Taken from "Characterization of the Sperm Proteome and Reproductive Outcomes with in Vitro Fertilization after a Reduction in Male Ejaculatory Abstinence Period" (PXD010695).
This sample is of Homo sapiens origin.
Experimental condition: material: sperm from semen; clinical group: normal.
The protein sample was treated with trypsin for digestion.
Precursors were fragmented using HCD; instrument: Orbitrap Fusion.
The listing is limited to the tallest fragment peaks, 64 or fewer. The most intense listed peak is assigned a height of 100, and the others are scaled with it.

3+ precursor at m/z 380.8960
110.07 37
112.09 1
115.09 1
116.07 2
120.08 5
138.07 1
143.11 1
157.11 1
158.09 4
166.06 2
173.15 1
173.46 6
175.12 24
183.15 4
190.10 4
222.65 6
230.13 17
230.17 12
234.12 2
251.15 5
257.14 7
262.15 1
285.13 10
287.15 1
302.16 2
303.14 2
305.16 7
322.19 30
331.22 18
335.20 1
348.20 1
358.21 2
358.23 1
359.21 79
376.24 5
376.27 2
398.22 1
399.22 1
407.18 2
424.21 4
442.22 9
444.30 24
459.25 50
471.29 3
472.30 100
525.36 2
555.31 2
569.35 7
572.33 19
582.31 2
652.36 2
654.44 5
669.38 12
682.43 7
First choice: (tmt)-EIPLHFR
Estimated confidence: 99%
Modifications: a TMT 6/10/11-plex tag on the N-terminus
Error: +0.7 ppm
Bond coverage: 6 of 6
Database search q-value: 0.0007
From protein: Matrilysin (MMP7, P09237)
Location: 139-145
Species: Homo sapiens
Residues the ladder does not order: none
Labelled peaks:
ion	m/z
y1	175.12
y2	322.19
y3	459.25
y3²⁺	230.13
y4	572.33
y5	669.38
y5²⁺	335.20
b1	359.21
b2	472.30
b3	569.35
b4	682.43
y1-H2O	157.11
y1-NH3	158.09
y2-NH3	305.16
y3-NH3	442.22
y4-NH3	555.31
y5-NH3	652.36
a1	331.22
a2	444.30
a4	654.44
int. LH	251.15
int. HF-CO	257.14
int. HF	285.13
int. PLH	348.20
int. LHF	398.22
imm H	110.07
imm R-NH3	112.09
imm F	120.08
intact tag	230.17